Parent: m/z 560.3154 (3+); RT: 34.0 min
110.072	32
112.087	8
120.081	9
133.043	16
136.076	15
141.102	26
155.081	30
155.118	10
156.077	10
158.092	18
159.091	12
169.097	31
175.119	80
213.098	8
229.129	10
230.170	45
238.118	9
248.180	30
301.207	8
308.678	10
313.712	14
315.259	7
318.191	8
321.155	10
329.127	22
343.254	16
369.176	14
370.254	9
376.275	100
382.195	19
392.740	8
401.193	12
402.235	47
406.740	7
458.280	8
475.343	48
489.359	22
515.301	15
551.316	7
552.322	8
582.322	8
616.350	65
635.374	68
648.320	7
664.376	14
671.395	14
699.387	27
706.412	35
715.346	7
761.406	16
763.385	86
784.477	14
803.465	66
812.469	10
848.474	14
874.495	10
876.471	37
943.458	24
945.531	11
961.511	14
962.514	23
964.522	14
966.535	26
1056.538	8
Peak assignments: 376.275 y1 +K[TMT6plex], 475.343 y2 +V, 635.374 y3 +C[Carbamidomethyl], 318.191 y3²⁺, 706.412 y4 +A, 803.465 y5 +P, 402.235 y5²⁺, 343.254 b1 +[TMT6plex]-I, 616.350 b4 +SEG, 763.385 b5 +M[Oxidation], 876.471 b6 +L, 699.387 b5-CH4SO, 812.469 b6-CH4SO, 315.259 a1, 848.474 a6, 141.102 int. PA-CO, 169.097 int. PA, 329.127 int. PAC[Carbamidomethyl], 133.043 imm(C(cam)), 230.170 intact tag
Best hit: [TMT6plex]-ISEGM[Oxidation]LPAC[Carbamidomethyl]VK[TMT6plex]
Estimated confidence: very high
Monoisotopic mass: 1677.9199 Da | Error: +2.6 ppm | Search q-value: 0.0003 | Source protein: Formate dehydrogenase (DQK91_15335, A0A6P1ZEJ8) | Residues: 148-158 | Species: Oceanidesulfovibrio marinus | Measured neutral mass: 1677.924 Da

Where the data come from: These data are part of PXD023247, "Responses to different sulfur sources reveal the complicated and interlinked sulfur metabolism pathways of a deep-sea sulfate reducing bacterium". Organism: Oceanidesulfovibrio marinus. Conditions of this sample: run type: fraction series; strain: CS1; material: cells. Peptides were generated by digestion with trypsin. The instrument was Q Exactive Plus, and the fragmentation method was HCD.